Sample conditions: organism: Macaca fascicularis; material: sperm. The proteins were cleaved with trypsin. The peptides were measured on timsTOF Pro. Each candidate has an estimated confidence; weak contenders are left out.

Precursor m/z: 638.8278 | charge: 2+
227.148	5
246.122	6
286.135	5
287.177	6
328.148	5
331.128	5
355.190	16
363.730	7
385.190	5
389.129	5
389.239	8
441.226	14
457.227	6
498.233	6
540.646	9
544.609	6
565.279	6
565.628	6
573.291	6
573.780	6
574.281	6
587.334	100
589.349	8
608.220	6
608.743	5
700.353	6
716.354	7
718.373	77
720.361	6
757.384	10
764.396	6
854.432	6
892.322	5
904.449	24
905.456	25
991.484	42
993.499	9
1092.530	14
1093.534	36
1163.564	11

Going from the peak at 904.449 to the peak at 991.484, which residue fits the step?
Subtraction gives 87.035, which matches the residue mass of serine (S) (87.032).

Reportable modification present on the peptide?
Negative.

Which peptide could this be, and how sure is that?
#1 LATSWMPTLEK	0.99

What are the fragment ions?
389.239 y3 +LEK, 587.334 y5 +PT, 718.373 y6 +M, 904.449 y7 +W, 991.484 y8 +S, 1092.530 y9 +T, 1163.564 y10 +A, 355.190 b4-H2O, 905.456 y7 M+1

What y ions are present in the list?
y3, y5, y6, y7, y8, y9 and y10.

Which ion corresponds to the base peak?
m/z: 587.334 | Ion: y5 | Description: the last 5 residues (PTLEK), charge 1+

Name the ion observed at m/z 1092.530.
The ion y9 gives the peak at m/z 1092.530; it corresponds to the last 9 residues (TSWMPTLEK), charge 1+.

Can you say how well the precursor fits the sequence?
The theoretical value, m/z 638.8339, yields a relative error of -9.6 ppm.